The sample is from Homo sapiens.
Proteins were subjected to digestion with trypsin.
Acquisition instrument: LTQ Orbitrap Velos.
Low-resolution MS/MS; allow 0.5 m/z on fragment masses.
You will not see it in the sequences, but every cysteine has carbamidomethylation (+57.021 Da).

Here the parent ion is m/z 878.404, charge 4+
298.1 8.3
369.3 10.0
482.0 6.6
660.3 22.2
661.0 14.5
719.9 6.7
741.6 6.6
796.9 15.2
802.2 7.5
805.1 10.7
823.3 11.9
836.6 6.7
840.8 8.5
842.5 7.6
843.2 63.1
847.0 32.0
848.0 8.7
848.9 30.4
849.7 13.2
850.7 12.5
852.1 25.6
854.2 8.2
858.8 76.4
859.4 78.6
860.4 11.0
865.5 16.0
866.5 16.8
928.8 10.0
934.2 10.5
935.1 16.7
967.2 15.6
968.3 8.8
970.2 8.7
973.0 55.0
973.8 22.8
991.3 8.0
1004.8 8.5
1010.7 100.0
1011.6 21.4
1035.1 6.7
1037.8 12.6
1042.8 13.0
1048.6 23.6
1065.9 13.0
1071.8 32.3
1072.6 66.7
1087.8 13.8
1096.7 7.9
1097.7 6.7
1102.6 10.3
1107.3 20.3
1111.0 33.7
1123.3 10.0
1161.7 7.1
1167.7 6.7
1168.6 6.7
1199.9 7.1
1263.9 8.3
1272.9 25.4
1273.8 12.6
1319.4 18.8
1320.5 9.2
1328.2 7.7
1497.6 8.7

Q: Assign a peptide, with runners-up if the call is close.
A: CHAIIDEQPLIFKNDPYHPDHFNCANCGK [99%]

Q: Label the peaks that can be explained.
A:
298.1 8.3 [b2+ or b5++]
369.3 10.0 [unknown]
482.0 6.6 [b4+]
660.3 22.2 [y11++]
661.0 14.5 [unknown]
719.9 6.7 [unknown]
741.6 6.6 [unknown]
796.9 15.2 [unknown]
802.2 7.5 [b20+++]
805.1 10.7 [unknown]
823.3 11.9 [y7+]
836.6 6.7 [unknown]
840.8 8.5 [b14++]
842.5 7.6 [unknown]
843.2 63.1 [unknown]
847.0 32.0 [unknown]
848.0 8.7 [unknown]
848.9 30.4 [y21+++]
849.7 13.2 [unknown]
850.7 12.5 [unknown]
852.1 25.6 [unknown]
854.2 8.2 [unknown]
858.8 76.4 [y14++]
859.4 78.6 [unknown]
860.4 11.0 [unknown]
865.5 16.0 [unknown]
866.5 16.8 [unknown]
928.8 10.0 [unknown]
934.2 10.5 [unknown]
935.1 16.7 [unknown]
967.2 15.6 [unknown]
968.3 8.8 [unknown]
970.2 8.7 [y8+]
973.0 55.0 [unknown]
973.8 22.8 [y16++]
991.3 8.0 [unknown]
1004.8 8.5 [unknown]
1010.7 100.0 [y25+++]
1011.6 21.4 [unknown]
1035.1 6.7 [unknown]
1037.8 12.6 [y17++]
1042.8 13.0 [unknown]
1048.6 23.6 [unknown]
1065.9 13.0 [unknown]
1071.8 32.3 [y27+++]
1072.6 66.7 [unknown]
1087.8 13.8 [unknown]
1096.7 7.9 [b18++]
1097.7 6.7 [unknown]
1102.6 10.3 [unknown]
1107.3 20.3 [y9+]
1111.0 33.7 [y18++]
1123.3 10.0 [unknown]
1161.7 7.1 [unknown]
1167.7 6.7 [y19++]
1168.6 6.7 [unknown]
1199.9 7.1 [unknown]
1263.9 8.3 [unknown]
1272.9 25.4 [y21++]
1273.8 12.6 [unknown]
1319.4 18.8 [y11+]
1320.5 9.2 [y11+ 13C]
1328.2 7.7 [unknown]
1497.6 8.7 [unknown]

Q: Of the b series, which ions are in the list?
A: b4, b14, b18 and b20.

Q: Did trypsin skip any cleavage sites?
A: 1 (after K13).

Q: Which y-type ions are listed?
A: y7, y8, y9, y11, y14, y16, y17, y18, y19, y21, y25 and y27.